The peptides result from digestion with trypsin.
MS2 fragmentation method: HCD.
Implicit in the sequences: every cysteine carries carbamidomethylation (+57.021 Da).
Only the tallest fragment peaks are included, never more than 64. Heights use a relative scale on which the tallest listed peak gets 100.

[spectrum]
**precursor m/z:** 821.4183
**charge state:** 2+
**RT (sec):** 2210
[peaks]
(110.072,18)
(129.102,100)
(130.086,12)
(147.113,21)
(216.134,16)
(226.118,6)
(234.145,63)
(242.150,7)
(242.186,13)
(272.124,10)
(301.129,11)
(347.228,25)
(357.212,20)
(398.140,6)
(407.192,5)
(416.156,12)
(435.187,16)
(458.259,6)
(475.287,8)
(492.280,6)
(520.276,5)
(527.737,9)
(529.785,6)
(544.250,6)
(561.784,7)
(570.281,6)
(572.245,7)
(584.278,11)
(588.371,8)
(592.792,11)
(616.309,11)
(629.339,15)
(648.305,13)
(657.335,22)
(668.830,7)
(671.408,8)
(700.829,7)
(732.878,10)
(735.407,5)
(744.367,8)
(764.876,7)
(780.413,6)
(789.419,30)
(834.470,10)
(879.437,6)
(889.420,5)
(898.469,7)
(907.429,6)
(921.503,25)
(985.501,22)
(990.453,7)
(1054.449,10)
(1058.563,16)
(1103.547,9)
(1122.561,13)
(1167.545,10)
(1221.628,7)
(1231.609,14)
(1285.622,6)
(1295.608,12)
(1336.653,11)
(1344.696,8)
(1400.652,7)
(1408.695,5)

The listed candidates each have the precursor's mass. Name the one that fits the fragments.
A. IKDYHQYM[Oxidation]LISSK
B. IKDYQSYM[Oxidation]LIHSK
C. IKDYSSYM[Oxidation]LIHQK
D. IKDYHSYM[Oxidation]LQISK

D.

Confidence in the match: 0.99
Ion assignments: 110.072 imm. H, 129.102 y1-18, 130.086 y1-17, 147.113 y1, 216.134 y2-18, 234.145 y2, 242.150 internal-LQ, 242.186 b2, 301.129 internal-YH, 347.228 y3, 357.212 b3, 398.140 internal-SYM[Oxidation], 407.192 internal-KDY, 416.156 internal-DYH, 458.259 y4-17, 475.287 y4, 492.280 a4, 520.276 b4, 527.737 b8^2+, 529.785 y9-64^2+, 544.250 internal-KDYH, 561.784 y9^2+, 584.278 b9^2+, 588.371 y5, 629.339 a5, 648.305 b10^2+, 657.335 b5, 668.830 y11-64^2+, 671.408 y6-64, 700.829 y11^2+, 732.878 y12-64^2+, 735.407 y6, 744.367 b6, 764.876 y12^2+, 789.419 parent-64^2+, 834.470 y7-64, 879.437 a7, 889.420 b7-18, 898.469 y7, 907.429 b7, 921.503 y8-64, 985.501 y8, 1058.563 y9-64, 1103.547 b9-64, 1122.561 y9, 1167.545 b9, 1221.628 y10-64, 1231.609 b10-64, 1285.622 y10, 1295.608 b10, 1336.653 y11-64, 1344.696 b11-64, 1400.652 y11, 1408.695 b11